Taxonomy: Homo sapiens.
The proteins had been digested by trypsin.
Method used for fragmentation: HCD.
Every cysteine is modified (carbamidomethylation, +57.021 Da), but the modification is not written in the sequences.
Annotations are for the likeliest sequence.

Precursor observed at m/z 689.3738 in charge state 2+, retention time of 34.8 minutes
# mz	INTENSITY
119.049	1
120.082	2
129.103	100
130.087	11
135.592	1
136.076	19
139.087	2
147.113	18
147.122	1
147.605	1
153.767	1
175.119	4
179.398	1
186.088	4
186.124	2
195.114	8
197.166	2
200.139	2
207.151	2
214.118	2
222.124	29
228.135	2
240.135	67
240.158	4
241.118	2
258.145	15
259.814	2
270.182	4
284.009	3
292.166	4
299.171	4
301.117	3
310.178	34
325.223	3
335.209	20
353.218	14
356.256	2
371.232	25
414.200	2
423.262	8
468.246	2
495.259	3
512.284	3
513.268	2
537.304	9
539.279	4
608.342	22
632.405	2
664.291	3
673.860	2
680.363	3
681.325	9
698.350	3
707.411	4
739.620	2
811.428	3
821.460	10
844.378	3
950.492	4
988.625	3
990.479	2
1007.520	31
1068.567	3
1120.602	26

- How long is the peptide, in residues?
  It has 12 residues.

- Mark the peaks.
  y1 147.11
y2 310.18
y3 423.26
y4 537.30
y5 608.34
y6 707.41
y7 821.46
y8 950.49
y9 1007.52
y10 1120.60
b2 258.15
b3 371.23
b10 1068.57
y1-H2O 129.10
y1-NH3 130.09
y2-H2O 292.17
y9-H2O++ 495.26
b2-H2O 240.14
b2-NH3 241.12
b3-H2O 353.22
b5-H2O 539.28
precursor-H2O++ 680.36
int. AN 186.09
int. NV-CO 186.12
int. NI-CO 200.14
int. NV 214.12
int. NI 228.14
int. ANI 299.17
int. GEN 301.12
int. LGEN 414.20
Y immonium 136.08

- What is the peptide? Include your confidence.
  1. EKLGENVANIYK (prob. 99%)

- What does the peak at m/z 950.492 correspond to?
  m/z 950.492 is due to y8, that is, the last 8 residues (ENVANIYK), charge 1+.

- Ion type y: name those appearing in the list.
  y1, y2, y3, y4, y5, y6, y7, y8, y9 and y10.

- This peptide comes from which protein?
  F-box only protein 7 (FBXO7, Q9Y3I1), residues 288 to 299.

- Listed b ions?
  b2, b3 and b10.